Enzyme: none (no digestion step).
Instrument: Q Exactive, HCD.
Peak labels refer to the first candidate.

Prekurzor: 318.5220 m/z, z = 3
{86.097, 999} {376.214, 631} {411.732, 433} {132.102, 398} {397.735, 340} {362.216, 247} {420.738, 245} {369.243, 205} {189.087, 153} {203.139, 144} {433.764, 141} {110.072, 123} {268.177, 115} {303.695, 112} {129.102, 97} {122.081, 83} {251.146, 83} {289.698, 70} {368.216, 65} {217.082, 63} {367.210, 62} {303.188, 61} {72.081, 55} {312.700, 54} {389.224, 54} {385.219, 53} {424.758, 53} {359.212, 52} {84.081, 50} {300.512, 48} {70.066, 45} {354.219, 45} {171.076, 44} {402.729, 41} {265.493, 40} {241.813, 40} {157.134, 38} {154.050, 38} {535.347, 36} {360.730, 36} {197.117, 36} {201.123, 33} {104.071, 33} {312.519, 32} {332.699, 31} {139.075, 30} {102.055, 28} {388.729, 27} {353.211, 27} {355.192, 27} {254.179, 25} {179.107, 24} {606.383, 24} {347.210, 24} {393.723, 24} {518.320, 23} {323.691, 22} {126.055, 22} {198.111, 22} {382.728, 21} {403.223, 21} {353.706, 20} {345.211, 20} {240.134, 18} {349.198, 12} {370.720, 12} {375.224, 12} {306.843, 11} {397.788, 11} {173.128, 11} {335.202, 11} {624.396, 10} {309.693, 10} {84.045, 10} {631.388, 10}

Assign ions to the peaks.
132.10 y1, 203.14 y2, 369.24 y6++, 433.76 y7++, 217.08 b2, 251.15 b4++, 376.21 b6++, 411.73 b7++, 360.73 y6-NH3++, 424.76 y7-H2O++, 367.21 b6-H2O++, 402.73 b7-H2O++, 403.22 b7-NH3++, 189.09 a2, 312.52 prec-H2O+++, 535.35 internal-KRLH, 84.05 imm. E-H2O, 84.08 imm. K-NH3, 86.10 imm. L/I, 102.06 imm. E, 110.07 imm. H

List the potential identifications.
SEKRLHAL
Assignment confidence: 99%